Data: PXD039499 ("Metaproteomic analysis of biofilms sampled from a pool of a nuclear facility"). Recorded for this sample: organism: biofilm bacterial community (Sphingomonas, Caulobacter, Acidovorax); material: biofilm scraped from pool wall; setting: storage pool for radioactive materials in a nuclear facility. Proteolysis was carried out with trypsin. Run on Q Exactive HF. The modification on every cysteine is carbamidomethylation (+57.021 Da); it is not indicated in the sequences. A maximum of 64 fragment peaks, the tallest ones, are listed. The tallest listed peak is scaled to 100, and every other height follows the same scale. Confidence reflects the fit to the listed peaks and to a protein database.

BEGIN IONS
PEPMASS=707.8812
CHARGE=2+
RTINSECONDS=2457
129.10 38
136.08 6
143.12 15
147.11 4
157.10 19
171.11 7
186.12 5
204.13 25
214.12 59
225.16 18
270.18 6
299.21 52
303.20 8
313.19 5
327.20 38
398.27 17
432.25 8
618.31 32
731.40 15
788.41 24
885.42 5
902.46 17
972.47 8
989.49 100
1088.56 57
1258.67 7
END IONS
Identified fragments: 147.11 -> y1, 204.13 -> y2, 303.20 -> y3, 432.25 -> y4, 618.31 -> y6, 731.40 -> y7, 788.41 -> y8, 902.46 -> y9, 989.49 -> y10, 1088.56 -> y11, 1258.67 -> y13, 157.10 -> b2, 214.12 -> b3, 327.20 -> b4, 972.47 -> y10-NH3, 129.10 -> a2, 186.12 -> a3, 299.21 -> a4, 143.12 -> internal-GL-CO, 171.11 -> internal-GL, 270.18 -> internal-VGL
Best hit: GVGLVSNGLGEEVGK
ID confidence: very strong, 99%
PTMs: none
Calculated monoisotopic mass: 1413.7464 Da
Mass error: +1.1 ppm
Neutral mass: 1413.748 Da